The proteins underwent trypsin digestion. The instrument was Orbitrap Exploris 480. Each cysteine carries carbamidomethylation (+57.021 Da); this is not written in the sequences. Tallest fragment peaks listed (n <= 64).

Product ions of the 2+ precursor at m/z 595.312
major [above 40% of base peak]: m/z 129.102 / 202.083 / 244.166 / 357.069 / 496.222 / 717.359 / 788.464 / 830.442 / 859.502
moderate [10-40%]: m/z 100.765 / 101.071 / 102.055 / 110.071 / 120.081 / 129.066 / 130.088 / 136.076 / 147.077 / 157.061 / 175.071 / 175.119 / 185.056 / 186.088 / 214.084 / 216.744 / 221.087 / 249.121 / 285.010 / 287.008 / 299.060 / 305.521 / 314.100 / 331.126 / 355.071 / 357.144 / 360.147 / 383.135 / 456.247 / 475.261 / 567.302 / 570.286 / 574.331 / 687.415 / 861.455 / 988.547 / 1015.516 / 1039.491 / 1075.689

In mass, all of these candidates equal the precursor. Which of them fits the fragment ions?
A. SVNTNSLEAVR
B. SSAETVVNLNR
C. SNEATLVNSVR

C fits best. The matched b and y ions number 2 for A, 3 for B and 10 for C.

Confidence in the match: very strong
Labelled peaks: 102.055 is immonium E | 175.119 is y1 | 185.056 is b2-NH3 | 202.083 is b2 | 314.100 is b3-NH3 | 331.126 is b3 | 475.261 is y4 | 574.331 is y5 | 687.415 is y6 | 788.464 is y7 | 859.502 is y8 | 988.547 is y9 | 1015.516 is b10